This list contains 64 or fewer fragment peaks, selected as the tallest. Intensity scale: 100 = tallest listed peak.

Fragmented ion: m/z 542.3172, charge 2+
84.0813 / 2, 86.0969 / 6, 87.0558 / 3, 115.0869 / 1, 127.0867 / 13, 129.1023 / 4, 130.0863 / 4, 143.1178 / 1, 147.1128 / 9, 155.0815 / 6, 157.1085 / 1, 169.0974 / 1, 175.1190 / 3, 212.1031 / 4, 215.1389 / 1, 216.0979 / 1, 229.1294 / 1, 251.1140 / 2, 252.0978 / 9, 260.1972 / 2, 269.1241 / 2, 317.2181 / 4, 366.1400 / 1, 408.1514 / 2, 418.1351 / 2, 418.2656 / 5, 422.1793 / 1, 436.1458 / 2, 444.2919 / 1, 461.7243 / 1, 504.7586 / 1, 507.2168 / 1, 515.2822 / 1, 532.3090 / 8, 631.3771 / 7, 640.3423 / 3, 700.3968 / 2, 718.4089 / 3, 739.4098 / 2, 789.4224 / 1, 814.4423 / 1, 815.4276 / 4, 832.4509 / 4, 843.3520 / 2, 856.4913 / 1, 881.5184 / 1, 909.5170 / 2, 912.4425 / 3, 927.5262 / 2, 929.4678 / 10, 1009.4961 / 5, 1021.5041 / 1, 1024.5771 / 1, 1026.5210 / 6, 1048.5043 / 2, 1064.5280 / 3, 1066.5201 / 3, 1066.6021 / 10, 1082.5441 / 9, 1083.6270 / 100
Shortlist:
1. RAVSPEVVAR (confidence 0.90)
Modifications: none
Elemental formula: C46H82N16O14
Theoretical neutral mass: 1082.6196 Da
Backbone bonds with an ion: 5 of 9
Measured neutral mass: 1082.620 Da
Order taken from the database: V3-E6, V8-A9
What each peak is:
84.0813 / 2 ?, 86.0969 / 6 ?, 87.0558 / 3 ?, 115.0869 / 1 ?, 127.0867 / 13 ?, 129.1023 / 4 ?, 130.0863 / 4 ?, 143.1178 / 1 ?, 147.1128 / 9 ?, 155.0815 / 6 ?, 157.1085 / 1 y(1)-H2O, 169.0974 / 1 ?, 175.1190 / 3 y(1), 212.1031 / 4 ?, 215.1389 / 1 ?, 216.0979 / 1 ?, 229.1294 / 1 y(2)-NH3, 251.1140 / 2 ?, 252.0978 / 9 ?, 260.1972 / 2 ?, 269.1241 / 2 ?, 317.2181 / 4 ?, 366.1400 / 1 ?, 408.1514 / 2 ?, 418.1351 / 2 ?, 418.2656 / 5 ?, 422.1793 / 1 ?, 436.1458 / 2 ?, 444.2919 / 1 y(4), 461.7243 / 1 ?, 504.7586 / 1 ?, 507.2168 / 1 ?, 515.2822 / 1 ?, 532.3090 / 8 ?, 631.3771 / 7 ?, 640.3423 / 3 b(6), 700.3968 / 2 ?, 718.4089 / 3 ?, 739.4098 / 2 b(7), 789.4224 / 1 ?, 814.4423 / 1 ?, 815.4276 / 4 ?, 832.4509 / 4 ?, 843.3520 / 2 ?, 856.4913 / 1 y(8), 881.5184 / 1 a(9), 909.5170 / 2 b(9), 912.4425 / 3 ?, 927.5262 / 2 y(9), 929.4678 / 10 ?, 1009.4961 / 5 ?, 1021.5041 / 1 ?, 1024.5771 / 1 ?, 1026.5210 / 6 ?, 1048.5043 / 2 ?, 1064.5280 / 3 ?, 1066.5201 / 3 ?, 1066.6021 / 10 ?, 1082.5441 / 9 ?, 1083.6270 / 100 p

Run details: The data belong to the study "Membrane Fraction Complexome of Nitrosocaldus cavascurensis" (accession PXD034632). Organism(s): Candidatus Nitrosocaldus cavascurensis. Sample conditions: material: cell membrane fraction; medium: freshwater medium with 1 mM ammonium chloride and 1 mM pyruvate; setting: bioreactor batch culture at 68 °C, pH 7.0; extract: n-dodecyl-beta-D-maltoside solubilized membrane proteins, blue-native PAGE gel bands. For digestion, trypsin was used. The instrument used was Q Exactive HF. Note that fragments of known charge are reported as if singly charged.